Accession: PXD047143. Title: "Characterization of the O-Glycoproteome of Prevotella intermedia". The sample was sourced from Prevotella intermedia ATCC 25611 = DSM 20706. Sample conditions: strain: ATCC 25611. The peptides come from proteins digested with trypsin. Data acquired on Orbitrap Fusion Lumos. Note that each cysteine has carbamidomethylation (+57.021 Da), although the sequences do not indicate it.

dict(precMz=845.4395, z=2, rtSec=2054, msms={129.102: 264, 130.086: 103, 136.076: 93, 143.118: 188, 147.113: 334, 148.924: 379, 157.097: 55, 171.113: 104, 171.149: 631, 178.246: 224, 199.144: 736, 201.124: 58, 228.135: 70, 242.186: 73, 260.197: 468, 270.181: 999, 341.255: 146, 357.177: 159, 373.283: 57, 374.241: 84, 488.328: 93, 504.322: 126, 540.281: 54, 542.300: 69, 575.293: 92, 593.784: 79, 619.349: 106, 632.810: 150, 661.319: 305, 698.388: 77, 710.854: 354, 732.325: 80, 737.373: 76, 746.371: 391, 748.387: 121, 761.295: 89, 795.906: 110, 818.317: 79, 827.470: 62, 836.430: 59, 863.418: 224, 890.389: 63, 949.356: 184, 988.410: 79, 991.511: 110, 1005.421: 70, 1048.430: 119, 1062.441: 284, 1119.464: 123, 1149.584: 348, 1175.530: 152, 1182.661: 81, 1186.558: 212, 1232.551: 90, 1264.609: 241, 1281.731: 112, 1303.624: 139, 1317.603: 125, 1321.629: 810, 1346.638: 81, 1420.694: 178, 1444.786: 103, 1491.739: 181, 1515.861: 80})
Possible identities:
- VVAVGN(deam)GTKDEDMILK 0.99
Modified residues: deamidation on N6
Formula: C72H124N18O26S
Calculated monoisotopic mass: 1688.8655 Da
Precursor error: -0.6 ppm
Bonds covered: 14 of 15
Protein: Co-chaperonin GroES (groES, A0A2D3NAH1)
Protein positions: 39-54
Species: Prevotella intermedia
Fragment annotation:
y_1: 147.113
y_2: 260.197
y_3: 373.283
y_4: 504.322
y_5: 619.349
y_6: 748.387
y_7: 863.418
y_8: 991.511
y_10: 1149.584
y_10++: 575.293
y_11: 1264.609
y_11++: 632.810
y_12: 1321.629
y_12++: 661.319
y_13: 1420.694
y_13++: 710.854
y_14: 1491.739
y_14++: 746.371
y_15++: 795.906
b_2: 199.144
b_3: 270.181
b_9: 827.470
b_12: 1186.558
b_12++: 593.784
b_13: 1317.603
y_1-H2O: 129.102
y_1-NH3: 130.086
y_12-H2O: 1303.624
y_14-H2O++: 737.373
a_2: 171.149
a_3: 242.186
prec-H2O++: 836.430
VA-CO internal: 143.118
VG internal: 157.097
VA internal: 171.113
AVG internal: 228.135